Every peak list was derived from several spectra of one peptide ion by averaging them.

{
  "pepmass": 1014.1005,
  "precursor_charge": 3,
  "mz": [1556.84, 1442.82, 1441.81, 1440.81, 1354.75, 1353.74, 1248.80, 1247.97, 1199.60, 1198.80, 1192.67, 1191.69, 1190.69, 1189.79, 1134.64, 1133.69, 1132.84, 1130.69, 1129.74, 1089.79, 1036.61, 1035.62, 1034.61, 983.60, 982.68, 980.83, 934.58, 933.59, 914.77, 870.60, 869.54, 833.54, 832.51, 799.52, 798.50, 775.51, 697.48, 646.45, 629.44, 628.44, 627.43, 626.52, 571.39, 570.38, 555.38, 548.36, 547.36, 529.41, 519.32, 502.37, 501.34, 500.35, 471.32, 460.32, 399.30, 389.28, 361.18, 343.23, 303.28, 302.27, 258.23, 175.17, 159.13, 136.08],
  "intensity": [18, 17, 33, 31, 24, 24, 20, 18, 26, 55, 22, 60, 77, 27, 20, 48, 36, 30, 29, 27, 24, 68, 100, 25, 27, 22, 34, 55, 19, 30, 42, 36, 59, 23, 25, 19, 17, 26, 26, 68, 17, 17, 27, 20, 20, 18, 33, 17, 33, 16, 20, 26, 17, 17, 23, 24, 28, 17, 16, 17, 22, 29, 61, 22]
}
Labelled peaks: 136.08 (immonium Y); 175.17 (y1+); 343.23 (b4-H2O+); 361.18 (b4+); 389.28 (b7++); 399.30 (y3+); 500.35 (y4+); 519.32 (y15+++ or a5+); 547.36 (b5+); 571.39 (y5+); 628.44 (y6+); 629.44 (y6+ iso1); 646.45 (b6+); 697.48 (y20+++); 775.51 (y7+); 832.51 (y8+); 833.54 (y8+ iso1); 914.77 (y18++); 933.59 (y9+); 934.58 (y9+ iso1); 1034.61 (y10+); 1035.62 (y10+ iso1); 1132.84 (y22++); 1133.69 (y11+); 1134.64 (y11+ iso1); 1190.69 (y12+); 1191.69 (y12+ iso1); 1247.97 (y24++); 1353.74 (y13+); 1354.75 (y13+ iso1); 1440.81 (y14+); 1441.81 (y27++)
Peptide matches:
- ASSDWVMSSMMNGTDSYGVTTGFGATSHR (99%)
Modified residues: none
Molecular formula: C126H190N36O46S3
Theoretical neutral mass: 3039.2797 Da
Explained intensity: 60%

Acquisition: Source organism: Zea mays. MS2 fragmentation method: HCD. Fragment tolerance: 0.5 m/z.